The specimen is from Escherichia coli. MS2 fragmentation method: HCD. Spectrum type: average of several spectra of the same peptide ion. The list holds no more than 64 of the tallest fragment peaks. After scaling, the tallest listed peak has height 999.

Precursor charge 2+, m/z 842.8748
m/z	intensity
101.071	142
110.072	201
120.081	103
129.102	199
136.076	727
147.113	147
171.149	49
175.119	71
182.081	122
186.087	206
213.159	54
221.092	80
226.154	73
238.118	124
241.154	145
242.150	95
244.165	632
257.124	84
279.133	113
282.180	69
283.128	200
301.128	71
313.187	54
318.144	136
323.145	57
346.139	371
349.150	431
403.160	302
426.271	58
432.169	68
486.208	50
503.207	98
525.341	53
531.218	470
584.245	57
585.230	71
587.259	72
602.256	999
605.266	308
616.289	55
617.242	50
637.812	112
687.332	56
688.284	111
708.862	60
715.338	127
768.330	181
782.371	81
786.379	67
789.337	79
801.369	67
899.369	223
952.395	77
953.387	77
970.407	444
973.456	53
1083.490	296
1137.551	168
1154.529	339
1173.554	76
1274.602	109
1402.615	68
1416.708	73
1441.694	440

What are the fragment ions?
182.081 y1, 283.128 y2, 605.266 y5, 768.330 y6, 899.369 y7, 970.407 y8, 1083.490 y9, 1154.529 y10, 346.139 b3, 403.160 b4, 531.218 b5, 602.256 b6, 715.338 b7, 786.379 b8, 1402.615 b13, 587.259 y5-H2O, 952.395 y8-H2O, 953.387 y8-NH3, 584.245 b6-H2O, 585.230 b6-NH3, 318.144 a3, 186.087 GQ internal, 221.092 YG internal, 257.124 GQA internal, 301.128 YH internal, 313.187 QAL internal, 323.145 HGQ internal, 349.150 YGQ internal, 432.169 MYH internal, 486.208 YHGQ internal, 503.207 AMYH internal, 101.071 immonium Q, 110.072 immonium H, 136.076 immonium Y

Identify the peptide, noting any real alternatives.
Q[-17.0265]AYGQALAMYHGQTY
Confidence: 99%
Close rivals: nothing close